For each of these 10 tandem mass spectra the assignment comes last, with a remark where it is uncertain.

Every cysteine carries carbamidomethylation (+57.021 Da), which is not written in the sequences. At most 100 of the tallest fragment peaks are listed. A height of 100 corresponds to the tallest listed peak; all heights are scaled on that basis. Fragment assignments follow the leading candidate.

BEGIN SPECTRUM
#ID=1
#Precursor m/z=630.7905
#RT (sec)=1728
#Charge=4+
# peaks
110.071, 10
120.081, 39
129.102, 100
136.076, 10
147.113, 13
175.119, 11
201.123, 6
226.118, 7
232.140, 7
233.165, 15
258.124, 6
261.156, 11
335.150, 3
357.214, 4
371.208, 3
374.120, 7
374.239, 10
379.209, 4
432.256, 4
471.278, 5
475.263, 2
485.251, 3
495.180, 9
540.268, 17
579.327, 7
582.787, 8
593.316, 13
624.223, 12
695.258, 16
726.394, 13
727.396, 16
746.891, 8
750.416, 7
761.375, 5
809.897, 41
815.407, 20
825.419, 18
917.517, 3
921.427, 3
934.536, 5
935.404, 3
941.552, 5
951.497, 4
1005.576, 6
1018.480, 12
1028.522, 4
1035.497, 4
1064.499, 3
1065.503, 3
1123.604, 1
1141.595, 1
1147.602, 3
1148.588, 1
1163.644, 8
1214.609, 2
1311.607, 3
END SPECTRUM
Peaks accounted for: Imm-H 110.071, Imm-F 120.081, y1 175.119, y2 335.150, b3 379.209, b4-17 475.263, y3 495.180, b10^2+ 540.268, y4 624.223, y5 695.258
Best hit: LQHLAESWGGKEN[+0.9840]GFGLAECCR - about even / LQHLAESWGGKENGFGLAECCR with an M+1 precursor - less likely
Either deamidation, or the instrument picked a heavier isotope.

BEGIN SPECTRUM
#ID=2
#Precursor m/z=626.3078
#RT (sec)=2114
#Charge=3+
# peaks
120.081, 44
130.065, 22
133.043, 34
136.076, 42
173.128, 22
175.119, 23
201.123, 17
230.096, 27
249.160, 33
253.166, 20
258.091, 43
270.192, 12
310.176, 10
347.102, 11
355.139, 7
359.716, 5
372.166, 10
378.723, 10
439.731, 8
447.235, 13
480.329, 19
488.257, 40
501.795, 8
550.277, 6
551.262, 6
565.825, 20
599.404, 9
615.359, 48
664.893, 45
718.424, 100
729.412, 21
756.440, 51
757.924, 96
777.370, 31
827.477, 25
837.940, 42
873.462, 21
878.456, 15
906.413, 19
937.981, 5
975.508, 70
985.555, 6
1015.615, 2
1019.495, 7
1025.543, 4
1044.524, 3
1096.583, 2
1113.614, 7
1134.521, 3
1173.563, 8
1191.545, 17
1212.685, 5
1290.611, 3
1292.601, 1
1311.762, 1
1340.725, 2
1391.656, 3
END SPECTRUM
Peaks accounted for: Imm-C(cam) 133.043, Imm-Y 136.076, y2 310.176, b3-17 355.139, b3 372.166, y3 447.235, y6 777.370, y7 906.413, y8 1019.495, y9 1134.521, y10 1191.545, y11 1290.611, y12 1391.656
Best hit: QGWITVGDLEGCIHYK with an M+1 precursor - highly likely

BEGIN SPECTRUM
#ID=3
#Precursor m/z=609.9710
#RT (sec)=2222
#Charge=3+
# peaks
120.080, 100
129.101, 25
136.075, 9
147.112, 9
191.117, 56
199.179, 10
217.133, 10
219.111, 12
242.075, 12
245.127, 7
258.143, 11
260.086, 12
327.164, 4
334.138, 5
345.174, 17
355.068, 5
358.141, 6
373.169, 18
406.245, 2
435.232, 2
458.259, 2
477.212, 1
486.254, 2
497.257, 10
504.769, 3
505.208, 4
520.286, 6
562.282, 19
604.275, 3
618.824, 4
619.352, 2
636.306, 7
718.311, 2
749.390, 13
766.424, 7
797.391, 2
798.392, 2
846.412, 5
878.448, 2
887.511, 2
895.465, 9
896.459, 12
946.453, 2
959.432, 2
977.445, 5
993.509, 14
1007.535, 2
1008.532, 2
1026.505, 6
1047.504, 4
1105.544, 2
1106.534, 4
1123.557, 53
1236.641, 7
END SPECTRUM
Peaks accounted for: Imm-F 120.080, y1-18 129.101, y1 147.112, a2 191.117, b2 219.111, int(DSG-18) 242.075, int(SGI) 258.143, int(DSG) 260.086, b3 334.138, int(PME) 358.141, int(DSGI) 373.169, y3 406.245, int(PMEF) 505.208, y4 520.286, y9^2+ 562.282, int(PMEFV) 604.275, y10^2+ 618.824, y5 619.352, y6-17 749.390, y6 766.424, y7 895.465, y8 1026.505, y9-18 1105.544, y9-17 1106.534, y9 1123.557, y10 1236.641
Best hit: AFDSGIIPMEFVNKMK with an M+1 precursor - almost certain

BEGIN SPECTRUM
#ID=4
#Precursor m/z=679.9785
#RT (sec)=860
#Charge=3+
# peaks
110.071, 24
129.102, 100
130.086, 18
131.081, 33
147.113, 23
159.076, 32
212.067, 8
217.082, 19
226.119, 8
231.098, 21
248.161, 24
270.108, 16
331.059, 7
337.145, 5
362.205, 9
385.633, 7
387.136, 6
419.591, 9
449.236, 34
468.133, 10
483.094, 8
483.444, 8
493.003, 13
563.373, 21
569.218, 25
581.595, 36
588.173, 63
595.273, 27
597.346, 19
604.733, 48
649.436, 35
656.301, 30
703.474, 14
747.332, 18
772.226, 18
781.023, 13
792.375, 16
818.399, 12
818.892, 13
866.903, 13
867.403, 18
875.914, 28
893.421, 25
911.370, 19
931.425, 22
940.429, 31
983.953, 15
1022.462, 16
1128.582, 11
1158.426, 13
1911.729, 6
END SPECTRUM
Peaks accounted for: y1-18 129.102, y1-17 130.086, a2 131.081, y1 147.113, b2 159.076, y2 248.161, b3-18 270.108, y3 362.205, y4 449.236, y17^3+ 656.301, y7 792.375, y14^2+ 818.399, y15-18^2+ 866.903, y15-17^2+ 867.403, y15^2+ 875.914, y8 893.421, y16-18^2+ 931.425, y16^2+ 940.429, y17^2+ 983.953, y9 1022.462
Best hit: ASEN[+0.9840]NENKKETDEVSNTK - about even / ASENNEN[+0.9840]KKETDEVSNTK - less likely / ASENN[+0.9840]ENKKETDEVSNTK - less likely
The site of the modification is ambiguous.

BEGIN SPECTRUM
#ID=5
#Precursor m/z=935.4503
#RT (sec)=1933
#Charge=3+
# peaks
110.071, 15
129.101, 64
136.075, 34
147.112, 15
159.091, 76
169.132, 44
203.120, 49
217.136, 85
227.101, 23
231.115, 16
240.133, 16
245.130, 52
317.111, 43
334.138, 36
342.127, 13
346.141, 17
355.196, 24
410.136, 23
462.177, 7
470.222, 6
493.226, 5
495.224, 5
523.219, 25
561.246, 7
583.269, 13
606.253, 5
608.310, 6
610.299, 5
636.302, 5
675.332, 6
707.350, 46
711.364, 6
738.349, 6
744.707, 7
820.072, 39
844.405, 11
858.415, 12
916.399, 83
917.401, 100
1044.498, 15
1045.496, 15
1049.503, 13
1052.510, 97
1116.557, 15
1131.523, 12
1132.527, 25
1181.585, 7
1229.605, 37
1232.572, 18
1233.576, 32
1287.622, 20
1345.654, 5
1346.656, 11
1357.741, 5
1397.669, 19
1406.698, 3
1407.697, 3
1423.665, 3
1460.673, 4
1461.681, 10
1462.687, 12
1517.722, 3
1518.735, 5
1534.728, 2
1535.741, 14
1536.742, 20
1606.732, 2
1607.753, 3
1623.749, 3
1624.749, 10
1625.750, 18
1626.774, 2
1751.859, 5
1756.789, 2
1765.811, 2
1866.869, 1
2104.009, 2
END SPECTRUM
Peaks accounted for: Imm-H 110.071, y1-18 129.101, Imm-Y 136.075, y1 147.112, Imm-W 159.091, a2 203.120, b2 231.115, int(DPE) 342.127, b3 346.141, int(PEK) 355.196, int(PGCF) 462.177, int(DPEK) 470.222, int(PGCFV) 561.246, y5 610.299, y10^2+ 675.332, y6 707.350, y20^3+ 820.072, y7 844.405, y21^3+ 858.415, y17^2+ 1052.510, y18^2+ 1116.557, y20^2+ 1229.605, y14 1765.811, y17 2104.009
Best hit: MVDPEKPQLGMIDRWYHPGCFVK with an M+1 precursor - highly likely

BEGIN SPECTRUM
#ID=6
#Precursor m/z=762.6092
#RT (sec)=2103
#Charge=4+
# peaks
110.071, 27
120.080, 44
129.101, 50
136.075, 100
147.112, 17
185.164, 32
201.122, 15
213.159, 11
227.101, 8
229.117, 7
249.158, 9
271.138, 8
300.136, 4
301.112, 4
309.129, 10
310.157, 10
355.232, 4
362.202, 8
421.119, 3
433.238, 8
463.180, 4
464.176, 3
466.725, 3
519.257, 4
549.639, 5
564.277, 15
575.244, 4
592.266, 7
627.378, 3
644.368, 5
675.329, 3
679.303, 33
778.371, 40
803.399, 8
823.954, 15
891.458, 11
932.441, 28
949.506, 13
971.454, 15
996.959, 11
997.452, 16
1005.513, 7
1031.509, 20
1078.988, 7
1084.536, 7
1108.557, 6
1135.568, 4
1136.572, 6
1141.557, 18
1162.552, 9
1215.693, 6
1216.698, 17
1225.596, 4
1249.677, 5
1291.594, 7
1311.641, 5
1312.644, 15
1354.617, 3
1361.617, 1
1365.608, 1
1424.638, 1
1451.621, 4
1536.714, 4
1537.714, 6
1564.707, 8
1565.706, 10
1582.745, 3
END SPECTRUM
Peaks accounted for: Imm-F 120.080, y1-18 129.101, Imm-Y 136.075, y1 147.112, a2 185.164, int(ID-28) 201.122, b2 213.159, int(ID) 229.117, int(GDQ) 301.112, y3 362.202, int(MEC) 421.119, y4 433.238, int(GDQY) 464.176, b8^2+ 466.725, y5 564.277, y6 679.303, y7 778.371, b7 803.399, y8 891.458, b8 932.441, b17^2+ 996.959, b17^2+ isotope 997.452, b9 1031.509, b10 1162.552, b11 1291.594, y12 1354.617, b12 1451.621, a13 1536.714, a13 isotope 1537.714, b13 1564.707, b13 isotope 1565.706
Best hit: VIDRDGFEVMECIKGDQYIVDMANTK with an M+1 precursor - highly likely / VIDRDGFEVMECIKGDQ[+0.9840]YIVDMANTK - less likely
Either deamidation, or the instrument picked a heavier isotope.

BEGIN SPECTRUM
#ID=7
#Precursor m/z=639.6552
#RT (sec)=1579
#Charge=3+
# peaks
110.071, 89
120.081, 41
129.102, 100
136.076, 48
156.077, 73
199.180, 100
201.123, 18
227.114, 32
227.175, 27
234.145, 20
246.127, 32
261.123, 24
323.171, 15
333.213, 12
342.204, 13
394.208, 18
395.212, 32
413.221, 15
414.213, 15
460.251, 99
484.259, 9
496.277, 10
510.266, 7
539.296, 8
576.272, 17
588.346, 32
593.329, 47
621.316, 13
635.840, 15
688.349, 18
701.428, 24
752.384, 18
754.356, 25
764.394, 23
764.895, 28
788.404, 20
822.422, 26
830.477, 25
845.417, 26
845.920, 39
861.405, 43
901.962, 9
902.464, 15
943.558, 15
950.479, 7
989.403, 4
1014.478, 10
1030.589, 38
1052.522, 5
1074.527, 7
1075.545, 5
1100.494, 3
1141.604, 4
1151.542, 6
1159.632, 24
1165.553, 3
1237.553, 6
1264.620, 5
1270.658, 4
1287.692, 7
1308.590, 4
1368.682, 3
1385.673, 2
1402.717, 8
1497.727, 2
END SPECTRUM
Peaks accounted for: a2 199.180, b2 227.175, b3 342.204, y4 460.251, b5-18 496.277, y5 588.346, y11-17^2+ 635.840, y6 701.428, y13^2+ 752.384, y7 830.477, y15^2+ 845.417, y15^2+ isotope 845.920, y16^2+ 901.962, y16^2+ isotope 902.464, y8 943.558, y9 1030.589, y10 1159.632, y11-17 1270.658, y11 1287.692, y12 1402.717
Best hit: ILDATDQESLELKPTSR with an M+1 precursor - highly likely

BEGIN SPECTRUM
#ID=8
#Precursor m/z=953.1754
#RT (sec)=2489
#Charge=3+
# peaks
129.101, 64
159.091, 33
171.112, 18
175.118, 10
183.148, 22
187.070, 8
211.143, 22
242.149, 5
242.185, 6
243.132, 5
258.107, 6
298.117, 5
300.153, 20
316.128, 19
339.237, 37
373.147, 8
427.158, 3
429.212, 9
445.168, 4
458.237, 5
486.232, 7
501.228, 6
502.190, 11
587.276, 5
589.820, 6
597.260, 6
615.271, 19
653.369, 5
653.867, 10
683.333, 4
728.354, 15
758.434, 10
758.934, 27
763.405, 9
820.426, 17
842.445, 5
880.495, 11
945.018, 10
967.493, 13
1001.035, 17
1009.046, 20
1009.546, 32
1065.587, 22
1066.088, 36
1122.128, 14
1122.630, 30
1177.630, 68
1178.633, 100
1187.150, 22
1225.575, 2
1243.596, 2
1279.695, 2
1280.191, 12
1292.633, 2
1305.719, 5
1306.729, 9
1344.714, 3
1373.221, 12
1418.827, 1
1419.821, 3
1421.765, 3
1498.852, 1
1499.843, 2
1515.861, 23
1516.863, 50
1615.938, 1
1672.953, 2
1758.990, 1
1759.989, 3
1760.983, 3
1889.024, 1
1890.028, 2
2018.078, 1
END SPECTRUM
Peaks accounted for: no ion series assigned
Best hit: no peptide assigned

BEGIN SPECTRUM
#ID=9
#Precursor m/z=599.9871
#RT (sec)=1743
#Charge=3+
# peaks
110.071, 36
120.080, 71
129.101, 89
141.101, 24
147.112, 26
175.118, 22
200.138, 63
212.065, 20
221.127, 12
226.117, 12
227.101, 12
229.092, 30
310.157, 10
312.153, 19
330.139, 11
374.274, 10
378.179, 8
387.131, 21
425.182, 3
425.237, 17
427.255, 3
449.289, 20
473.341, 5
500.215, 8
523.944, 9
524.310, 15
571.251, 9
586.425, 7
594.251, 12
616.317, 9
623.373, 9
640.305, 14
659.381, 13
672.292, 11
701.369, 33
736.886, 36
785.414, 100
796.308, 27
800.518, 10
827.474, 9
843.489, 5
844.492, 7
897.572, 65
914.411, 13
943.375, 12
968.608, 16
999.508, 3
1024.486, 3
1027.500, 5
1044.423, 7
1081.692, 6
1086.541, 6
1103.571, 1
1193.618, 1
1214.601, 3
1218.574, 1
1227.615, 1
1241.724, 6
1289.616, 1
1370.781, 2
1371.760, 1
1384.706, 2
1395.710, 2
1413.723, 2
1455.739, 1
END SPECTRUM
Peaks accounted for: y1-18 129.101, y1 147.112, b2-17 212.065, b2 229.092, int(PVD) 312.153, b3 330.139, y3 374.274, int(PEC) 387.131, int(PVDL) 425.237, int(VDLV) 427.255, y8^2+ 449.289, y4 473.341, int(PECL) 500.215, int(PECLA) 571.251, y5 586.425, int(PVDLVV) 623.373, y7 800.518, y8 897.572, y9 968.608, y10 1081.692, y11 1241.724
Best hit: NNTPECLAPVDLVVKK with an M+1 precursor - almost certain

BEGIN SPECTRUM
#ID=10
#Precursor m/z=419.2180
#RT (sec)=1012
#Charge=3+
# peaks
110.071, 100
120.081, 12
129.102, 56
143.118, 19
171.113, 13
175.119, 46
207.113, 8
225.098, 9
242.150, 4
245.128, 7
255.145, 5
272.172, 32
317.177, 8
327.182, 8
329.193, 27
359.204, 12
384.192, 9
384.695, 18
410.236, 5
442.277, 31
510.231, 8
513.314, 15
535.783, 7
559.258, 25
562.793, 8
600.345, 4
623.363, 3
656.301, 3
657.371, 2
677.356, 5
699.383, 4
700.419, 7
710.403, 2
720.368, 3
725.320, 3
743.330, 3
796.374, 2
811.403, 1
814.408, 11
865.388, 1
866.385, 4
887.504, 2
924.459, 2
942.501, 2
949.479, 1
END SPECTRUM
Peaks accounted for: y1 175.119, int(ALG) 242.150, y2-17 255.145, y2 272.172, y3 329.193, y4 442.277, y5 513.314, y6 600.345, b7 656.301, y7 657.371, b8-18 725.320, b8 743.330, y9-18 811.403
Best hit: KNSPGN[+0.9840]GSALGPR - about even / KN[+0.9840]SPGNGSALGPR - less likely

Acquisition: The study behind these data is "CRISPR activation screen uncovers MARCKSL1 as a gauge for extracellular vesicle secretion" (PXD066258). The sample originates from Homo sapiens. TurboID streptavidin pull-down gel bands; reduction, alkylation, in-gel trypsin digestion. For digestion, trypsin was used. Precursor fragmentation: HCD.